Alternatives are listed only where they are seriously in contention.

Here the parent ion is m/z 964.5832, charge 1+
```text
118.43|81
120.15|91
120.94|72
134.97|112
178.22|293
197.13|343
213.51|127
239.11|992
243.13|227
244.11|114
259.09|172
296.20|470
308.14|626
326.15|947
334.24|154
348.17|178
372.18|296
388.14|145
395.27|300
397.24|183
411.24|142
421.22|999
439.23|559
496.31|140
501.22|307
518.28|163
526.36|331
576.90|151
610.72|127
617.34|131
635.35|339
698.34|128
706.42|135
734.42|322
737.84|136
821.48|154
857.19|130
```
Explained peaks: y5 = 526.36 | b2 = 239.11 | b3 = 326.15 | b4 = 439.23 | b6 = 635.35 | b7 = 734.42 | b4-18 = 421.22 | b5-18 = 518.28 | b6-18 = 617.34 | a4 = 411.24 | a7 = 706.42 | int(PV) = 197.13 | int(PVV) = 296.20 | int(PVVV) = 395.27 | int(SLPV) = 397.24
Proposed peptides:
1) THSLPVVVI, firm, 99%
Monoisotopic mass: 963.5753 Da; Precursor mass error: +0.6 ppm; Matched intensity: 62%; Bonds covered: 5 of 8; Measured neutral mass: 963.576 Da; Stretches of unproven order: T1-H2, P5-V6, V8-I9

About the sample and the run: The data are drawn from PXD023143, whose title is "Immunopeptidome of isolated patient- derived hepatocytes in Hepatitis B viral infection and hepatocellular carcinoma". Taxonomy: Homo sapiens. Sample conditions: extract: HLA-I bound peptides (immunoprecipitation). Take into account that no protease digestion was applied to these peptides. The spectra come from Orbitrap Fusion Lumos, and fragmentation was by HCD.